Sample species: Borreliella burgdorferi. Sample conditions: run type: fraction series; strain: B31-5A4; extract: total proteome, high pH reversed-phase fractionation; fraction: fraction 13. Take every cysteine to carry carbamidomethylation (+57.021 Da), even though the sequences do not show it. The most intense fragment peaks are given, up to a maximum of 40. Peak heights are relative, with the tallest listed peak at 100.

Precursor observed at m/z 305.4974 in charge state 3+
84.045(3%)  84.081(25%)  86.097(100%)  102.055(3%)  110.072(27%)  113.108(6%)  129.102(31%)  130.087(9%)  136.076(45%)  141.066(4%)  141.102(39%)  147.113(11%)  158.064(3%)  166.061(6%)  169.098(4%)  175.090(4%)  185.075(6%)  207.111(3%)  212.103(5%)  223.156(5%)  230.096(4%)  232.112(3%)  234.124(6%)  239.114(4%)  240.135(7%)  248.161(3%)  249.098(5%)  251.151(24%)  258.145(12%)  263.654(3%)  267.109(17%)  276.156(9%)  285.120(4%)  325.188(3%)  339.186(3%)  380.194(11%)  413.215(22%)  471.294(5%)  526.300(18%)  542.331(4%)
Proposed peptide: (ac)-IAKM(ox)HEK
Certainty: secure, 99%
Lower-ranked matches: nothing close
PTMs: acetylation on the N-terminus and oxidation on M4
Bonds covered: 4 of 6
Observed mass: 913.470 Da
Order taken from the database: A2-M4
Identified fragments:
y1 +K 147.113
y2 +E 276.156
y3 +H 413.215
y3²⁺ 207.111
y6²⁺ +AKM(ox) 380.194
y1-H2O 129.102
y1-NH3 130.087
y2-H2O 258.145
internal HE-CO 239.114
internal HE-H2O 249.098
internal HE 267.109
imm(E-H2O) 84.045
imm(K-NH3) 84.081
imm(L/I) 86.097
imm(E) 102.055
imm(H) 110.072